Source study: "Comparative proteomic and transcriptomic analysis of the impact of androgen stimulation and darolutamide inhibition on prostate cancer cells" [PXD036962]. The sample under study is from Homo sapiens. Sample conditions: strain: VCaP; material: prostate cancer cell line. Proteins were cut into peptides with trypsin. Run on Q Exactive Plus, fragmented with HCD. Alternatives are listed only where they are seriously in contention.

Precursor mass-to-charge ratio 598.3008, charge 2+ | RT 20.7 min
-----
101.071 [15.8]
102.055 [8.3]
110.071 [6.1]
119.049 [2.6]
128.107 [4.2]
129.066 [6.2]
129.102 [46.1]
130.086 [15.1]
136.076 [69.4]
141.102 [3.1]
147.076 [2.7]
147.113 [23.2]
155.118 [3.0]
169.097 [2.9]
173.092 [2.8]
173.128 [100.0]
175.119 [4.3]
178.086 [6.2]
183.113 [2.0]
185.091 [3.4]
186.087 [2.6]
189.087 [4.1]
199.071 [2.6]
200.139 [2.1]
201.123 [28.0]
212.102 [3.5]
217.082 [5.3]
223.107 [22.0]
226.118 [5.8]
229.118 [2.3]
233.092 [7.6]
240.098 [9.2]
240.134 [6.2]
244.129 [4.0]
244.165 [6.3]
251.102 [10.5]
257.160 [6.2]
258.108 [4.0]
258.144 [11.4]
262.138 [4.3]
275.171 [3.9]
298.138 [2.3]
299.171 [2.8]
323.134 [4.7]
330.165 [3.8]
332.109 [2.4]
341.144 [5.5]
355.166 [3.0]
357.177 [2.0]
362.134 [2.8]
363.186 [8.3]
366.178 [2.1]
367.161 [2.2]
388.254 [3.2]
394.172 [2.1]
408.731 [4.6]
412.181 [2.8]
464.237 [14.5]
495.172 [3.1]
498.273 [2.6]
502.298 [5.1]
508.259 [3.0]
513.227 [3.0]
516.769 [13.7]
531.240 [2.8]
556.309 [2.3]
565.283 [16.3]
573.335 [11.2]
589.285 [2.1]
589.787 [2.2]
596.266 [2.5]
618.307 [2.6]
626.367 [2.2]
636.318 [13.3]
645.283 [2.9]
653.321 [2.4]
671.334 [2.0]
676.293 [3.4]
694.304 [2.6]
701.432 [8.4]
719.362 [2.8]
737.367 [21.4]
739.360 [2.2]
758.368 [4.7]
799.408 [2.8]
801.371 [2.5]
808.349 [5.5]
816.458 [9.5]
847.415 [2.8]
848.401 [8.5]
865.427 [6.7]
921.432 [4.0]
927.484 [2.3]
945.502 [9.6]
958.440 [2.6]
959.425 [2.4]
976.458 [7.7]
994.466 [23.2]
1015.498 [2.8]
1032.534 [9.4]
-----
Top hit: YSEDKANLQK, probability 0.99
PTMs: none | Calculated monoisotopic mass: 1194.5881 Da | Bond coverage: 9 of 9 | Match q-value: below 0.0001 | Source protein: GRIP and coiled-coil domain-containing protein 2 (GCC2, Q8IWJ2) | Precursor neutral mass: 1194.587 Da
Explained peaks: 147.113 = y1, 275.171 = y2, 388.254 = y3, 502.298 = y4, 573.335 = y5, 701.432 = y6, 816.458 = y7, 408.731 = y7++, 945.502 = y8, 1032.534 = y9, 516.769 = y9++, 251.102 = b2, 495.172 = b4, 694.304 = b6, 808.349 = b7, 921.432 = b8, 129.102 = y1-H2O, 130.086 = y1-NH3, 257.160 = y2-H2O, 258.144 = y2-NH3, 556.309 = y5-NH3, 927.484 = y8-H2O, 1015.498 = y9-NH3, 508.259 = y9-NH3++, 233.092 = b2-H2O, 362.134 = b3-H2O, 676.293 = b6-H2O, 223.107 = a2, 589.787 = parent-NH3++, 299.171 = int(ANL), 332.109 = int(SED), 101.071 = immonium Q, 102.055 = immonium E, 136.076 = immonium Y